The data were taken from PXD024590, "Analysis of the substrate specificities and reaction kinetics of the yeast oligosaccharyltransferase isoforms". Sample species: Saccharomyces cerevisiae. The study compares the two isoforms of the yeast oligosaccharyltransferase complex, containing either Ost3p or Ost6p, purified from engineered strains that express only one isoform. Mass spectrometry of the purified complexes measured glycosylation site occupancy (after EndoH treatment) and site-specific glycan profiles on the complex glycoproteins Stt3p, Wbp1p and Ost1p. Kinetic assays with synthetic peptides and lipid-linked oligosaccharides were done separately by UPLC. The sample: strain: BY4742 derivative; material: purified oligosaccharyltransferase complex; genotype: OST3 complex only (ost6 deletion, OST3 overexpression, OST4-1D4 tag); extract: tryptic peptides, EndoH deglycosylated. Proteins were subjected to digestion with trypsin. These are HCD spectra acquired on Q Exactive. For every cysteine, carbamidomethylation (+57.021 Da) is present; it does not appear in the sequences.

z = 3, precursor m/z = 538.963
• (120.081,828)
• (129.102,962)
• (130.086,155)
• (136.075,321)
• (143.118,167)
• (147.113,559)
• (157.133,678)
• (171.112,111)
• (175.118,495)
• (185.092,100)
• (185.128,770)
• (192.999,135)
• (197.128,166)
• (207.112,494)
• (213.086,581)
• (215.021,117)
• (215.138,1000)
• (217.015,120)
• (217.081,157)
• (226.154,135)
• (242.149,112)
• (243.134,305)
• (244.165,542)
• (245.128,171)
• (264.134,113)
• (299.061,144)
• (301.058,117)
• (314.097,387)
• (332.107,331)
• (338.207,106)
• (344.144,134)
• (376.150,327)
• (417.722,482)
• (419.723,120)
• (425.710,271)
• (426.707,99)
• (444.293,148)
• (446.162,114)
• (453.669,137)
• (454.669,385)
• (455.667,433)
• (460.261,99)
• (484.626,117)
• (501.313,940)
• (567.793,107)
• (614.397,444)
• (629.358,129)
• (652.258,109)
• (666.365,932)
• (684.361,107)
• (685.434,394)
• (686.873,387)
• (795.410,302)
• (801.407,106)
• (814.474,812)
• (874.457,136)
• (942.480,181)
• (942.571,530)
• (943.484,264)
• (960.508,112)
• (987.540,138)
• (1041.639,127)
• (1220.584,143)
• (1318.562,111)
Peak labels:
* 175.12 = y1 +R
* 444.29 = y4 +GLV
* 501.31 = y5 +G
* 614.40 = y6 +L
* 685.43 = y7 +A
* 814.47 = y8 +E
* 942.57 = y9 +K
* 1041.64 = y10 +V
* 629.36 = y12++ +SE
* 686.87 = y13++ +D
* 243.13 = b2 +LE
* 215.14 = a2
* 242.15 = int(ALG)
* 314.10 = int(EDS-H2O)
* 332.11 = int(EDS)
Interpretation: LEDSEVKEALGGLVR, probability 99%
Modifications: none; Calculated mass: 1613.8625 Da; Intensity explained: 33%; Cleavages seen: 10 of 14; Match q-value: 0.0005; Taxon: Saccharomyces cerevisiae; Measured neutral mass: 1613.867 Da; Stretches of unproven order: L1-E2, S4-E5, G12-V14